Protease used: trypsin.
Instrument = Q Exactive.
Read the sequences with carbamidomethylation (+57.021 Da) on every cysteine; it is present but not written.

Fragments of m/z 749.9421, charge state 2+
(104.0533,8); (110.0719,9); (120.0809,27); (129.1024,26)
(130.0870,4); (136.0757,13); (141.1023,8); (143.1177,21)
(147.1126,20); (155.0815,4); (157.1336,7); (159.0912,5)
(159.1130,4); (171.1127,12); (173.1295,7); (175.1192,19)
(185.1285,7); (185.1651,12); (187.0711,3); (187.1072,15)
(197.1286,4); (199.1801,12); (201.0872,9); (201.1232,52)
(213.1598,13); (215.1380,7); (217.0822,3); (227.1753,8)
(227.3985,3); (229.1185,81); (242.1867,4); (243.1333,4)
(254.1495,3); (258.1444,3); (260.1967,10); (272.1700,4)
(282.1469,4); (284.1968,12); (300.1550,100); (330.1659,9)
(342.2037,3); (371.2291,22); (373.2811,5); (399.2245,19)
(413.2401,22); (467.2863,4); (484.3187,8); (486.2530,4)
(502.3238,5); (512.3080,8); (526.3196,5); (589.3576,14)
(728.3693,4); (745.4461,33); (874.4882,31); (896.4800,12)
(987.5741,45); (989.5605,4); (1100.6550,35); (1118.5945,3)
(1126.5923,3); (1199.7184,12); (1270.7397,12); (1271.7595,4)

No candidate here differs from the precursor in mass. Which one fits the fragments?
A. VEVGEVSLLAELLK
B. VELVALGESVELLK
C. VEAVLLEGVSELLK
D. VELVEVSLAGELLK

The answer is C. Matched ions (b and y): 7 for A, 11 for B, 15 for C and 8 for D.

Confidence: almost certain, 99%
Fragment annotation: 129.1024 (y1-H2O); 130.0870 (y1-NH3); 143.1177 (AV-CO internal); 147.1126 (y1); 159.1130 (VS-CO internal); 171.1127 (AV internal); 185.1651 (VL-CO internal); 187.0711 (EG internal); 187.1072 (VS internal); 199.1801 (LL-CO internal); 201.0872 (EA internal); 201.1232 (a2); 213.1598 (VL internal); 215.1380 (LE-CO internal); 217.0822 (SE internal); 227.1753 (LL internal); 229.1185 (b2); 242.1867 (y2-H2O); 243.1333 (LE internal); 260.1967 (y2); 282.1469 (b3-H2O); 284.1968 (AVL internal); 300.1550 (b3); 330.1659 (SEL internal); 371.2291 (a4); 373.2811 (y3); 399.2245 (b4); 413.2401 (EAVL internal); 502.3238 (y4); 512.3080 (b5); 589.3576 (y5); 745.4461 (y7); 874.4882 (y8); 987.5741 (y9); 1100.6550 (y10); 1126.5923 (b11); 1199.7184 (y11)